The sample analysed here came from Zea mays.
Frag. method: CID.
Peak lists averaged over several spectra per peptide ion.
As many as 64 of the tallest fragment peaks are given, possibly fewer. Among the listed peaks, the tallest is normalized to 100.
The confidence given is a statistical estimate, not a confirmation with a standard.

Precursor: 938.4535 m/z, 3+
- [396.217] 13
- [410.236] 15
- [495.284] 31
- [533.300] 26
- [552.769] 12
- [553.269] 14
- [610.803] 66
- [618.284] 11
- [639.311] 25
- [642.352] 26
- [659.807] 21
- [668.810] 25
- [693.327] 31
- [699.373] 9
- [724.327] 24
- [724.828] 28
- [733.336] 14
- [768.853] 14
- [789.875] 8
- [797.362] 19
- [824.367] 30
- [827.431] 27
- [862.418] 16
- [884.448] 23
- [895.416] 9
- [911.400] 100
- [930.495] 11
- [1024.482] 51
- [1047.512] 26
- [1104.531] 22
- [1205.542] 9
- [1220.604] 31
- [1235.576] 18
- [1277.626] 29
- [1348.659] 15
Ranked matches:
1. VPQAVFGQGYGMTEAGPVLSMC(+57.02)PAFAK, 0.95
Mods: carbamidomethylation on C22; Formula: C126H193N31O36S3; Monoisotopic mass: 2812.3387 Da; Bonds covered: 17 of 26; Residues the ladder does not order: V1-A4, T13-E14, P17-V18, P23-K27
Assigned peaks:
911.400	y8
610.803	y11^2
1024.482	y9
693.327	y6
495.284	b5
1220.604	y11
824.367	y7
1277.626	y12
827.431	b8
1047.512	b10
533.300	y5
642.352	b6
639.311	y12^2
884.448	b9
1104.531	b11
1235.576	b12
1348.659	y13
553.269	y10-H2O^2
396.217	b4
699.373	b7
789.875	y15^2